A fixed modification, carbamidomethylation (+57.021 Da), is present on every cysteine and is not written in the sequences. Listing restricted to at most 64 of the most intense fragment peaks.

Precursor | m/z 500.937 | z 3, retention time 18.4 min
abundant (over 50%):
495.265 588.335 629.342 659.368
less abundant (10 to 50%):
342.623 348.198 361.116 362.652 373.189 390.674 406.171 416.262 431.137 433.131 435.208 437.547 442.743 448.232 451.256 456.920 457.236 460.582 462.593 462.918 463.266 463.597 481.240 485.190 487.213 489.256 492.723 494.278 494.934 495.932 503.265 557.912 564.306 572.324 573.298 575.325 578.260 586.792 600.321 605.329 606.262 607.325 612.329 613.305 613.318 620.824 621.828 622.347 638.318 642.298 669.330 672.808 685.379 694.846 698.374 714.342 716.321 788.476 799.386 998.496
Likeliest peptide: DKNELNKAEQALK - firm, 99%
Chemical formula: C63H109N19O23
Calculated monoisotopic mass: 1499.7944 Da
Matched intensity: 37%
Backbone bonds with an ion: 8 of 12
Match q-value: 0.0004
Observed mass: 1499.789 Da
Order not shown by the fragments: E9-K13
What each peak is: 442.743 = y(8)-NH3^2+, 448.232 = b(8)-H2O^2+, 451.256 = y(8)^2+, 457.236 = b(8)^2+, 462.593 = y(12)^3+, 487.213 = b(4), 494.934 = prec-H2O^3+, 495.265 = prec-NH3^3+, 572.324 = y(10)^2+, 588.335 = y(5), 620.824 = y(11)-NH3^2+, 629.342 = y(11)^2+, 659.368 = y(6), 669.330 = b(12)-NH3^2+, 714.342 = b(6)

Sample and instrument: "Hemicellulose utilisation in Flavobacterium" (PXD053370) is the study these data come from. Organism: Flavobacterium sp. F52. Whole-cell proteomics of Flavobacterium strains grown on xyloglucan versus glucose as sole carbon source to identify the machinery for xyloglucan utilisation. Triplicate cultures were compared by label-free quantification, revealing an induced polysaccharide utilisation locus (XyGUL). The sample: strain: DSM2064 (UW101); material: whole cells; medium: minimal A medium with xyloglucan. The digestion used trypsin. MS/MS acquired on Orbitrap Fusion.